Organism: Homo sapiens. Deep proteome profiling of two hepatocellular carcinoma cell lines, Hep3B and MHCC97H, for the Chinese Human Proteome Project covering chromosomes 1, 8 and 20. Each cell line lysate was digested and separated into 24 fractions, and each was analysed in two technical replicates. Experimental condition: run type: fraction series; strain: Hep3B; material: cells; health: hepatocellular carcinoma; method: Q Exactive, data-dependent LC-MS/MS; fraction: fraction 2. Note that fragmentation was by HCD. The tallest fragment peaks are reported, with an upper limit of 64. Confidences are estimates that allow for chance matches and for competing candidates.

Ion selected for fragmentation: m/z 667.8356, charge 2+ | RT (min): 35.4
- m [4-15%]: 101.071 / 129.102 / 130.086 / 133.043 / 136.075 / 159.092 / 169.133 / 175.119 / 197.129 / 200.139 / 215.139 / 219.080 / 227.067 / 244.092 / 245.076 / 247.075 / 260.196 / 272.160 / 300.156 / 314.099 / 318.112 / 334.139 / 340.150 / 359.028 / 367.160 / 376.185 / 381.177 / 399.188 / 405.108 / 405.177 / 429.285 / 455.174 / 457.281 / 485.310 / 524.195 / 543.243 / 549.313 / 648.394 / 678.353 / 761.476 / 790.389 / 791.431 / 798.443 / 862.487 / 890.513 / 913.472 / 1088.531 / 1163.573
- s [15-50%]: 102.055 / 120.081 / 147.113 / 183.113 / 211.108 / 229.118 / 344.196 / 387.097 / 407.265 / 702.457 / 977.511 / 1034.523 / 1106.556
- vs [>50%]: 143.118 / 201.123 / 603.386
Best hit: EVEDC(+57.02)VPVFLK
Confidence: 0.99
Mods: carbamidomethylation on C5
Formula: C60H95N13O19S
Monoisotopic mass: 1333.6588 Da
Error: -1.6 ppm
Protein match: Gamma-tubulin complex component 6 (TUBGCP6, Q96RT7)
Taxon: Homo sapiens
Precursor neutral mass: 1333.657 Da
Peak assignments: 147.113: y1, 260.196: y2, 407.265: y3, 603.386: y5, 702.457: y6, 862.487: y7, 977.511: y8, 1106.556: y9, 229.118: b2, 129.102: y1-H2O, 130.086: y1-NH3, 211.108: b2-H2O, 340.150: b3-H2O, 455.174: b4-H2O, 102.055: a1, 201.123: a2, 169.133: VP-CO internal, 197.129: VP internal, 227.067: ED-H2O internal, 245.076: ED internal, 344.196: PVF internal, 387.097: EDC(+57.02)-H2O internal, 405.108: EDC(+57.02) internal, 457.281: PVFL internal, 120.081: Imm-F, 133.043: Imm-C(cam)